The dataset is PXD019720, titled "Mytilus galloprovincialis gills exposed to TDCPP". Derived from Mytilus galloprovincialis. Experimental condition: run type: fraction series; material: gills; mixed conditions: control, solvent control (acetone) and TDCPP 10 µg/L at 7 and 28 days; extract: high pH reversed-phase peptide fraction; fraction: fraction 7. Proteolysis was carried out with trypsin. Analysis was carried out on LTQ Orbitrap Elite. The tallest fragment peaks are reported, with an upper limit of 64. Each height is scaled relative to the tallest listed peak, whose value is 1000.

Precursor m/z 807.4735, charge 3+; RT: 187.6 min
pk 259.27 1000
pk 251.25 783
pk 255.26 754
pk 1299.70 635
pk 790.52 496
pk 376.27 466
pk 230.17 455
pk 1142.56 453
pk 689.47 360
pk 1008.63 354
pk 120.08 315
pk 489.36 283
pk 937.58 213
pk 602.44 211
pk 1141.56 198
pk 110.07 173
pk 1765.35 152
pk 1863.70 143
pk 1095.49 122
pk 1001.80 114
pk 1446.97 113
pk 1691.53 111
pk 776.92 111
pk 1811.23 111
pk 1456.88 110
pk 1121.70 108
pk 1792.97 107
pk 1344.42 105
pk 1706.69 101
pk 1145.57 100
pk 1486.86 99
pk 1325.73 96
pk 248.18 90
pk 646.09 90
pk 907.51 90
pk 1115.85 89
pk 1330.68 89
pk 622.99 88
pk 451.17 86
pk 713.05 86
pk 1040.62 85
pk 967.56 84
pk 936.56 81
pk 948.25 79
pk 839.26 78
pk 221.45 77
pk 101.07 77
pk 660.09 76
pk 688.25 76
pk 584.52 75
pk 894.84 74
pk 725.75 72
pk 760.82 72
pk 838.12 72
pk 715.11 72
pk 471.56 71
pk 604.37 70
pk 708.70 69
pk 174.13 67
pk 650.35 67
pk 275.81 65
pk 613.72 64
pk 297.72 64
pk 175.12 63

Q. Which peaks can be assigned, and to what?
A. y1 +K[+229.1629] at 376.27; y2 +L at 489.36; y3 +L at 602.44; y4 +S at 689.47; y5 +T at 790.52; y6 +F at 937.58; y7 +A at 1008.63; y8 +I at 1121.70; b4 at 936.56; b7 +TFD at 1299.70; b7++ at 650.35; imm F at 120.08; cleaved tag at 230.17

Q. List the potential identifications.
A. [+229.1629]-EK[+229.1629]GYTFDIAFTSLLK[+229.1629]
Confidence: 99%
Could also be: none found

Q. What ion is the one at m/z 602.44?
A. The annotation at m/z 602.44 is y3, which stands for the last 3 residues (LLK), charge 1+.

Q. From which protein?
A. phosphoglycerate mutase (2,3-diphosphoglycerate-dependent) (MGAL_10B040287, A0A8B6FA55), residues 47 to 61.

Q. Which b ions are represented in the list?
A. b4 and b7.